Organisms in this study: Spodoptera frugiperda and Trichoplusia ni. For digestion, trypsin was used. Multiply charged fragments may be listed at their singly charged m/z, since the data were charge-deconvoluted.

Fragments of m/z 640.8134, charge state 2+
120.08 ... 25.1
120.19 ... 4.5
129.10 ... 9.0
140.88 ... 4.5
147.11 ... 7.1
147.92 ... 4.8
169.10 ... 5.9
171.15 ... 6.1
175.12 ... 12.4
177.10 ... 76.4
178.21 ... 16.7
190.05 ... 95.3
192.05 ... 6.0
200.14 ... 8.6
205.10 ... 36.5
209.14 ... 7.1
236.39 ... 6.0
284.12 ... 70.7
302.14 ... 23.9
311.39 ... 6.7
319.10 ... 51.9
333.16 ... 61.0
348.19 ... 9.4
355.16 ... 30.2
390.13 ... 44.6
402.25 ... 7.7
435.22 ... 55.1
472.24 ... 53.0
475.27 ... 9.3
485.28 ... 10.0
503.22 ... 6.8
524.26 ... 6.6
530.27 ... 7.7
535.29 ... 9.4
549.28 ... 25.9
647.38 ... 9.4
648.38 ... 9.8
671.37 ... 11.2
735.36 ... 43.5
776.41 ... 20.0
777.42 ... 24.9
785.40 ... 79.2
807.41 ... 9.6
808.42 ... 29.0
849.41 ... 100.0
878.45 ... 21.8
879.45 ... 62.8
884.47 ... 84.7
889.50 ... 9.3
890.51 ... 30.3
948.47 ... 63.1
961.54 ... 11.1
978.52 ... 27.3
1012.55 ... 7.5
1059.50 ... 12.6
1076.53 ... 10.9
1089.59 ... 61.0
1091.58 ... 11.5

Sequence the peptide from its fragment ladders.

The precursor at m/z 640.8134 with charge 2+ has a neutral mass of 1279.612 Da.

Series: y; read from: C-terminus; start: water plus a proton (19.018):
y1 175.12: +156.10 = R
y3 402.25: +227.13 = possibly A + R, or L/I + N, or Q + V
y4 549.28: +147.03 = M(+15.99)
y5 735.36: +186.08 = W
y6 849.41: +114.05 = N
y7 948.47: +99.06 = V
y8 1076.53: +128.06 = Q
Step from the last y ion to MH+: 204.09 = possibly F + G

b series, read from the N-terminus, beginning at a proton (1.007):
b2 205.10: +204.09 = possibly F + G
b3 333.16: +128.06 = Q

Result: (204.09 Da)QVNWM(+15.99)(227.13 Da)R, incomplete where a mass is shown.

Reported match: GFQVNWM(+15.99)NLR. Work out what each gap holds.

204.09 = GF (calculated 204.090)
227.13 = NL (calculated 227.127)
The whole peptide comes to 1279.613 Da, against 1279.612 measured.

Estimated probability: 99%
Matched peaks: {"y(1)": 175.12, "y(3)": 402.25, "y(4)": 549.28, "y(5)": 735.36, "y(6)": 849.41, "y(7)": 948.47, "y(8)": 1076.53, "b(2)": 205.10, "b(3)": 333.16, "y(4)-CH4SO": 485.28, "y(5)-CH4SO": 671.37, "y(6)-CH4SO": 785.40, "y(7)-CH4SO": 884.47, "y(8)-NH3": 1059.50, "a(2)": 177.10, "F immonium": 120.08}